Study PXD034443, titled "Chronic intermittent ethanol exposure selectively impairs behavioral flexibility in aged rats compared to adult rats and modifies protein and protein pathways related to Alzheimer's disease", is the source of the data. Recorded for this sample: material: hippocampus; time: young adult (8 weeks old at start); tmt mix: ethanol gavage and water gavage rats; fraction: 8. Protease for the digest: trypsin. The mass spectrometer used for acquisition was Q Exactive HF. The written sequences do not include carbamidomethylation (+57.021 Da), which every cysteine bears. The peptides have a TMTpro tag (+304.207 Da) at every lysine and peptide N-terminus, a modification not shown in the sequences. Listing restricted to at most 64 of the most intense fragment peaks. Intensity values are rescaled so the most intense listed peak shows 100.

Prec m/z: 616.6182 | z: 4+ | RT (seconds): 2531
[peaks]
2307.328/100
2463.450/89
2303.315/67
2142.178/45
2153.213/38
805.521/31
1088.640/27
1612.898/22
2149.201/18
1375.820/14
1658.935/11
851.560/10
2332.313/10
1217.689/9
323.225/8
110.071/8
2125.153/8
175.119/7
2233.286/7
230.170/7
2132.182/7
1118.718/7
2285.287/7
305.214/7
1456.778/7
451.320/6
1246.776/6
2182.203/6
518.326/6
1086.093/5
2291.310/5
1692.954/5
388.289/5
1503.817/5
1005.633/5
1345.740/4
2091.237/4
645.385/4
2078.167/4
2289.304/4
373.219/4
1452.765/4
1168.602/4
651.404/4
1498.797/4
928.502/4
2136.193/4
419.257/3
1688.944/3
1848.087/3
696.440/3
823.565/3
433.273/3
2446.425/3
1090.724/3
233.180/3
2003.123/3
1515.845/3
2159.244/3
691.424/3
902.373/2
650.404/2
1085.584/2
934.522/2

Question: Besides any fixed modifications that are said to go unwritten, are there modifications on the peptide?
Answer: No, nothing to report.

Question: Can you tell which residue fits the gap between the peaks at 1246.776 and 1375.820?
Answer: gap=129.044; residue=glutamate (E); residue mass=129.043

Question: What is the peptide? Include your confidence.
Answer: {"NKPGIQEPADKPTR": "99%"}

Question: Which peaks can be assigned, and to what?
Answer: 175.119 (y1), 305.214 (tag ion), 373.219 (y3), 419.257 (b1), 645.385 (internal-DKP), 805.521 (y4), 823.565 (a2), 851.560 (b2), 1005.633 (b4), 1088.640 (y7), 1090.724 (a5), 1118.718 (b5), 1217.689 (y8), 1246.776 (b6), 1345.740 (y9), 1375.820 (b7), 1515.845 (y11), 1612.898 (y12), 1658.935 (b10), 2091.237 (b11), 2463.450 (prec)

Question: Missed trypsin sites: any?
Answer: Missed sites: 0.

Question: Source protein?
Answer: Protein SCAI (Scai, A0A8I6GB80), residues 317 to 330.

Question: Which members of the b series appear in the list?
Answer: b1, b2, b4, b5, b6, b7, b10 and b11.

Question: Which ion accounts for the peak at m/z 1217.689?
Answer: mz=1217.689; ion=y8; description=the last 8 residues (EPADKPTR), charge 1+